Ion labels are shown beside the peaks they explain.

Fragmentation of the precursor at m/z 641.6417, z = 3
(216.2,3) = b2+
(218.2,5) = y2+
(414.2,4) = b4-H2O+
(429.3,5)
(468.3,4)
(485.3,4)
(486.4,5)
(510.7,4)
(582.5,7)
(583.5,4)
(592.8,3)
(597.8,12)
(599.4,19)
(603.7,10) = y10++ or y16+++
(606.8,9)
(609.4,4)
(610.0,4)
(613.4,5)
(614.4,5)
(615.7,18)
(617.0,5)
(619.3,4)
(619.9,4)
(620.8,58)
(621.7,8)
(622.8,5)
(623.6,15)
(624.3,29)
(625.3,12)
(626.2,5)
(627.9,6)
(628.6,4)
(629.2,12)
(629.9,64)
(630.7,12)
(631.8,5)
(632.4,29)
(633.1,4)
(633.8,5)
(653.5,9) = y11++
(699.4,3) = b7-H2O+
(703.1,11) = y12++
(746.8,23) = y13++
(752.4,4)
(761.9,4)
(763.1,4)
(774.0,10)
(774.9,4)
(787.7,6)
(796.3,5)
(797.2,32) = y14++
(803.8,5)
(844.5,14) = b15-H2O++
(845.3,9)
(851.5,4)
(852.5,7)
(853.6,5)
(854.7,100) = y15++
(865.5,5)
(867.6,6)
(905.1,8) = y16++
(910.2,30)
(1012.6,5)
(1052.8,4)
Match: NTDTSVVVSWEESRDAK (99%)
Modified residues: none; Elemental formula: C80H127N23O32; Precursor error: +0.8 ppm; Matched intensity: 30%; Bond coverage: 7 of 16; Taxon: Mus musculus; Order taken from the database: V7-D15, A16-K17

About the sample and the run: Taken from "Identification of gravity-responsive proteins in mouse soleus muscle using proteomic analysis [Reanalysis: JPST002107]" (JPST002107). Species of origin: Mus musculus. Conditions of this sample: strain: C57BL/6J; material: soleus muscle; treatment: hindlimb unloading. Digestion enzyme: trypsin. Measurements were performed with LTQ Orbitrap Elite as the instrument. Fragments were measured at unit resolution, so match them within 0.5 m/z.